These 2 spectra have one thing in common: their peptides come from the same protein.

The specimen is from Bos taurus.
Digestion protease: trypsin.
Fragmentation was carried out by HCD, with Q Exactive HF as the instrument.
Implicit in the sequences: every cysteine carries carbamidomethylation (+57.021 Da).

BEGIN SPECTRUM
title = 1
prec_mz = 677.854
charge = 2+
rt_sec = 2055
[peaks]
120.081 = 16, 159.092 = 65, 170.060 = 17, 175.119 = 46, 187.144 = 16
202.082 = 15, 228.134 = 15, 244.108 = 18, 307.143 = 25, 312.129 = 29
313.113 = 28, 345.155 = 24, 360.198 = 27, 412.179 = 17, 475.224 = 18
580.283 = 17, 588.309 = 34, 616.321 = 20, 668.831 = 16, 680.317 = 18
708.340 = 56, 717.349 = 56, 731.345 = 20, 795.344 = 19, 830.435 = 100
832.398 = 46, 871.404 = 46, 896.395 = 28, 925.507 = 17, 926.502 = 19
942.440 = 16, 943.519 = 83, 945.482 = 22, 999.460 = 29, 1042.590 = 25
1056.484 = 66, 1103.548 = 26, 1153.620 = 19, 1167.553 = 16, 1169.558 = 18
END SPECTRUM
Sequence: NSQ(-nh3)VILEIDNAR
Estimated probability: 0.85
Other possibilities: another sequence or form [0.15]
Identified fragments: y1 at 175.119 | y3 at 360.198 | y4 at 475.224 | y5 at 588.309 | y6 at 717.349 | y7 at 830.435 | y8 at 943.519 | y9 at 1042.590 | y10 at 1153.620 | b2 at 202.082 | b3 at 313.113 | b4 at 412.179 | y8-H2O at 925.507 | y8-H2O+i at 926.502

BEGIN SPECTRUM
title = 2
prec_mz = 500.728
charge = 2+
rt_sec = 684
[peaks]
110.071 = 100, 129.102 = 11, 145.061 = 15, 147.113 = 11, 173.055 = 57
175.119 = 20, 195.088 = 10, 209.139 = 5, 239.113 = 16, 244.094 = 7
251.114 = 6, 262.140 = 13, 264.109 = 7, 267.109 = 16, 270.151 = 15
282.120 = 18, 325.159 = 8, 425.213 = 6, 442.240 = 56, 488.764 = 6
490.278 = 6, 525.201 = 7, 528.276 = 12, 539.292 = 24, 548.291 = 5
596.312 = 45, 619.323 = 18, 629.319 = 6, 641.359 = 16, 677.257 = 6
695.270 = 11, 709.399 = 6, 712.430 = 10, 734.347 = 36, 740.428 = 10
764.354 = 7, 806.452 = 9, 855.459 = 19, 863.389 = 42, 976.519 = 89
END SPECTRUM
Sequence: HEN(deam)EMALR
Estimated probability: 0.99
Identified fragments: y1 at 175.119 | y4 at 490.278 | y5 at 619.323 | y6 at 734.347 | y7 at 863.389 | b2 at 267.109 | a2 at 239.113 | imm H at 110.071

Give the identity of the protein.
KRT15 protein (KRT15, Q17QL7).

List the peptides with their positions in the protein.
NSQVILEIDNAR (172-183), HENEMALR (193-200).

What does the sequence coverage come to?
The coverage comes to 20 of 453 residues, or 4%.